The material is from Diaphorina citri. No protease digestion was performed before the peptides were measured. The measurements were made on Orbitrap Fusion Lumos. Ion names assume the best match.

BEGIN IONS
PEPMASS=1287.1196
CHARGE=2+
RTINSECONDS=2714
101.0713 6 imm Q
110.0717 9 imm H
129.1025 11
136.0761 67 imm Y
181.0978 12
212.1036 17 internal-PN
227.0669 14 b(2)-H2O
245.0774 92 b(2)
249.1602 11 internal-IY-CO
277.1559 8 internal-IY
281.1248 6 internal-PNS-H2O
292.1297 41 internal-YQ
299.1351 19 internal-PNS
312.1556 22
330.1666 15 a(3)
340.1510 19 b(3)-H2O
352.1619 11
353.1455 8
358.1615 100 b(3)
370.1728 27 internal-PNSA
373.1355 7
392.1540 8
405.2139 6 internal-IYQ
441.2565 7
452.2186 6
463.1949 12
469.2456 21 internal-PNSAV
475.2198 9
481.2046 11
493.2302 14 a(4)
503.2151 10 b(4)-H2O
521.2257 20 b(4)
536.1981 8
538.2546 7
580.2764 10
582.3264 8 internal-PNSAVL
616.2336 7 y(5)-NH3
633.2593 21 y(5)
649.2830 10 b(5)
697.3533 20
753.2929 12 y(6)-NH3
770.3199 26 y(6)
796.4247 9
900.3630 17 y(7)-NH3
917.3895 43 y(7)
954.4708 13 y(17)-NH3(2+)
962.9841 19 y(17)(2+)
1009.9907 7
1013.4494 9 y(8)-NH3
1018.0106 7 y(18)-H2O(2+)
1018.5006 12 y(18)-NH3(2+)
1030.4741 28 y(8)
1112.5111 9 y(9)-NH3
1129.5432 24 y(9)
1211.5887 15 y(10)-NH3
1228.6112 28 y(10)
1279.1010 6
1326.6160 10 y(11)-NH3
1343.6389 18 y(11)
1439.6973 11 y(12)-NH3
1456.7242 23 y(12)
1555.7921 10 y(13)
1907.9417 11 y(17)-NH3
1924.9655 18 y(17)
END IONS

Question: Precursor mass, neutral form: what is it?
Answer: The neutral mass is 2572.225 Da, from (m/z − 1.00728) × 2.

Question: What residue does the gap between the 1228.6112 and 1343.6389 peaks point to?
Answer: Observed difference: 115.0277. Matching residue: aspartate (D). Residue mass: 115.0269.

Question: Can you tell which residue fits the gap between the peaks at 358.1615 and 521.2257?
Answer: They sit 163.0642 apart, and that matches tyrosine (Y) (residue mass 163.0633).

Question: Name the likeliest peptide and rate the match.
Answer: EDIYQPNSAVLDVVIFHRDDNN 99%

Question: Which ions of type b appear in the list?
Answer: b2, b3, b4 and b5.

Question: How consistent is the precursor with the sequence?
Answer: Calc. m/z 1287.1170, error +2.0 ppm.

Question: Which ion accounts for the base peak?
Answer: That's b(3) at m/z 358.1615, in other words the first 3 residues (EDI), charge 1+.

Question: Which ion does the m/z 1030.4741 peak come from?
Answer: The peak at m/z 1030.4741 belongs to y(8), i.e. the last 8 residues (IFHRDDNN), charge 1+.